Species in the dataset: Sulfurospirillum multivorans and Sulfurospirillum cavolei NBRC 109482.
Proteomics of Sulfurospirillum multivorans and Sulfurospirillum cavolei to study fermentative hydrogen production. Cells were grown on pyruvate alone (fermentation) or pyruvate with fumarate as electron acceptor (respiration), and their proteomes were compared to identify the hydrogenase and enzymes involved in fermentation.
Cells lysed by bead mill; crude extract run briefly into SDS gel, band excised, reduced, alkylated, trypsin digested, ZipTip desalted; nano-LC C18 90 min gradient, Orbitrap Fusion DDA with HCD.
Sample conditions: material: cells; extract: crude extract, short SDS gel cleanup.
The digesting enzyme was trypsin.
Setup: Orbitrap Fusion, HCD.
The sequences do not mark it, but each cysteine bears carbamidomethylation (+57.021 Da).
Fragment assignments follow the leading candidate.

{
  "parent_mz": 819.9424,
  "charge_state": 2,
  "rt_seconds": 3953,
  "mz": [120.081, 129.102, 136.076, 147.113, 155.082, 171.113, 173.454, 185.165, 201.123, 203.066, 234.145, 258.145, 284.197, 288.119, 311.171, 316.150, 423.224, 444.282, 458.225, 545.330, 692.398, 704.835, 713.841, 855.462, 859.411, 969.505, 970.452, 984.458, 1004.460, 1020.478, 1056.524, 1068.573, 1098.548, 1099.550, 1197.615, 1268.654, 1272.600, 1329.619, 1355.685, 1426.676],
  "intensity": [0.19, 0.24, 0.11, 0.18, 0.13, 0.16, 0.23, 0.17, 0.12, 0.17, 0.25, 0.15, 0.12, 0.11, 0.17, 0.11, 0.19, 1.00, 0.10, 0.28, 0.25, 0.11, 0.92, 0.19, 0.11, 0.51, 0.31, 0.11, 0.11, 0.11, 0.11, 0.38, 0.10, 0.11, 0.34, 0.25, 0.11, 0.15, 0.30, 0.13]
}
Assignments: y1 +K (147.113), y2 +S (234.145), y4 +PI (444.282), y5 +T (545.330), y6 +F (692.398), y7 +Y (855.462), y8 +N (969.505), y9 +V (1068.573), y10 +E (1197.615), y11 +A (1268.654), y12 +S (1355.685), b2 +LG (171.113), b3 +L (284.197), y1-18 (129.102), internal LS (201.123), internal GLS (258.145), internal SAE (288.119), imm. F (120.081), imm. Y (136.076)
Top candidate: LGLSAEVNYFTPISK, probability 0.99
Monoisotopic mass: 1637.8665 Da | Precursor error: +2.3 ppm | Matched intensity: 58% | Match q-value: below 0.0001 | Organism: Sulfurospirillum multivorans | Stretches of unproven order: L1-G2, P12-I13
Further peaks fit a co-eluting peptide: LVPGSEEYDLIFEK (2+), giving y3 (423.224), y8 (1056.524), y10 (1272.600), y11 (1329.619), y12 (1426.676)